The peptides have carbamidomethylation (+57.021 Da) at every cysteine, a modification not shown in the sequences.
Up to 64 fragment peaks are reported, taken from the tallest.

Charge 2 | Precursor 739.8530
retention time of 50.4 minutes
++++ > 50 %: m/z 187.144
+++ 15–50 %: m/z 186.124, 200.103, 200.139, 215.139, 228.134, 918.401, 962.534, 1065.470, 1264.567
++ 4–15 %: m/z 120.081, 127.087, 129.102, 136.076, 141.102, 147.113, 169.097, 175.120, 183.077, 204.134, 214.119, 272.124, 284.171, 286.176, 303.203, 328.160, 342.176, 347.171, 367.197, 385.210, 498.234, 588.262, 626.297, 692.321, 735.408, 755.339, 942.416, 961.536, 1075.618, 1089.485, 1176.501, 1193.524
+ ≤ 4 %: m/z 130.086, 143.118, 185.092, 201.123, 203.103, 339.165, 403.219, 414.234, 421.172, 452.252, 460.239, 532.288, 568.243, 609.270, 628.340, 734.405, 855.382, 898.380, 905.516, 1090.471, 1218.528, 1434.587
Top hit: TIAQFYEQMYGK [0.99]
Modifications: none
Matched intensity: 63%
Backbone bonds with an ion: 10 of 11
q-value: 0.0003
Organism: Psylliodes chrysocephalus
Observed mass: 1477.691 Da
Peak labels:
y1: 147.113
y2: 204.134
y3: 367.197
y4: 498.234
y5: 626.297
y6: 755.339
y7: 918.401
y8: 1065.470
y9: 1193.524
y10: 1264.567
b2: 215.139
b3: 286.176
b4: 414.234
y1-H2O: 129.102
y1-NH3: 130.086
y2-H2O: 186.124
y5-NH3: 609.270
y9-NH3: 1176.501
y9-H2O++: 588.262
a2: 187.144
int AQ: 200.103
int AQF: 347.171
int YEQ: 421.172
int QFYE: 568.243
imm(F): 120.081
imm(Y): 136.076

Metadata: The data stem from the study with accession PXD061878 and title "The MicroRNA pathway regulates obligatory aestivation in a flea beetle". This one is from Psylliodes chrysocephalus. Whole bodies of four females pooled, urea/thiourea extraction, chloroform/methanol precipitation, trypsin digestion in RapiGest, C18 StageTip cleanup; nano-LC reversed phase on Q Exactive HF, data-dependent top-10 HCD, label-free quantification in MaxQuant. The peptides come from proteins digested with trypsin. Fragmentation type: HCD.